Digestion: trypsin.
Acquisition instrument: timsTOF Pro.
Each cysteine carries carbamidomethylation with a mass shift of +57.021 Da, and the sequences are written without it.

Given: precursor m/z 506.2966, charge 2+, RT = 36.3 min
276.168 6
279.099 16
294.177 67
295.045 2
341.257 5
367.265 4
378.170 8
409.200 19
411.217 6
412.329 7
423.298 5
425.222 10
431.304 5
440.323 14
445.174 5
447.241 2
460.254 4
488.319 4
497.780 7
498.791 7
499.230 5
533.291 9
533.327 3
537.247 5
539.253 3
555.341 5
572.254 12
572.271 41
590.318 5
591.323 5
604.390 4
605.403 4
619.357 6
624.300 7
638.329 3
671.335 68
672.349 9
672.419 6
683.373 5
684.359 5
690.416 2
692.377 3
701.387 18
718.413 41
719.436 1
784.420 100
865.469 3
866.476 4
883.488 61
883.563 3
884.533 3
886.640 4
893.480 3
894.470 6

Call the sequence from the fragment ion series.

The precursor sits at m/z 506.2966 with charge 2+, so the neutral mass is 1010.579 Da.

y series read C-terminus first; origin at water plus a proton (19.018):
y2 294.177: +275.159 = tentatively F + K, order unknown
y3 409.200: +115.023 = D
y4 572.271: +163.071 = Y
y5 671.335: +99.064 = V
y6 784.420: +113.085 = L/I
y7 883.488: +99.068 = V
From the last y ion to the intact peptide (MH+): 128.10 = K

b ions, from the N-terminus, starting at a proton (1.007):
b ion 341.257: +340.250 = a gap, not read here
b ion 440.323: +99.066 = V
b ion 718.413: +278.090 = tentatively D + Y, or F + M, or M + M(+15.99), order unknown
b ion 865.469: +147.056 = F
Beyond the last b ion, up to the whole peptide (MH+, less water): 128.11 = K

The peptide KVIVYDFK is the match, with a theoretical mass of 1010.580 Da. Note that the steps do not separate L from I.

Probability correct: 99%
Assigned peaks:
276.168,y2-H2O
294.177,y2
341.257,b3
409.200,y3
412.329,a4
423.298,b4-NH3
440.323,b4
497.780,prec-NH3 2+
572.271,y4
671.335,y5
690.416,a6
701.387,b6-NH3
718.413,b6
784.420,y6
865.469,b7
866.476,y7-NH3
883.488,y7